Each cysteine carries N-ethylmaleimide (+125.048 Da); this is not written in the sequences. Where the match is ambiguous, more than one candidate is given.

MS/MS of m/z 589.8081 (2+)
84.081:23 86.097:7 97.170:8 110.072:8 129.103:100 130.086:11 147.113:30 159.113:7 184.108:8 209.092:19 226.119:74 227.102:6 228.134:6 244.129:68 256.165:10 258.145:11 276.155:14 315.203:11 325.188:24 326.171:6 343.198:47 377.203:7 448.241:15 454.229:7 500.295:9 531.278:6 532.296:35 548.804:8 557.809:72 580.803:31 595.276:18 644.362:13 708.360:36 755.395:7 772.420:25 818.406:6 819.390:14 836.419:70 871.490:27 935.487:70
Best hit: DKVQLM[Oxidation]ATEK 0.99
Modifications: oxidation on M6
Molecular formula: C49H87N13O18S
Calculated mass: 1177.6013 Da
Precursor error: +0.3 ppm
Explained intensity: 92%
From protein: E3 ubiquitin-protein ligase Bre1 (Bre1, Q9VRP9)
Location: 704-713
Order taken from the database: none
Ion assignments: 129.103 y1-H2O | 226.119 b2-H2O | 557.809 precursor-CH4SO(2+) | 836.419 y7 | 935.487 y8 | 244.129 b2 | 343.198 b3 | 708.360 y6 | 532.296 y9(2+) | 580.803 precursor-H2O(2+) | 147.113 y1 | 871.490 y8-CH4SO | 772.420 y7-CH4SO | 325.188 b3-H2O | 84.081 imm. K-NH3 | 595.276 y5 | 448.241 y4 | 819.390 y7-NH3 | 276.155 y2 | 644.362 y6-CH4SO | 258.145 y2-H2O | 315.203 a3 | 130.086 y1-NH3 | 500.295 y9-CH4SO(2+) | 377.203 y3 | 86.097 imm. L/I | 454.229 b4-NH3 | 228.134 internal-VQ | 818.406 y7-H2O | 227.102 b2-NH3 | 326.171 b3-NH3 | 531.278 y5-CH4SO

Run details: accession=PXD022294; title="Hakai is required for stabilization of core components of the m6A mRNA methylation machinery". Derived from Drosophila melanogaster. Recorded for this sample: strain: S2R+; material: cells; genotype: control knockdown (lacZ dsRNA). The digest was prepared with trypsin. Acquisition details: instrument Q Exactive Plus, fragmentation HCD.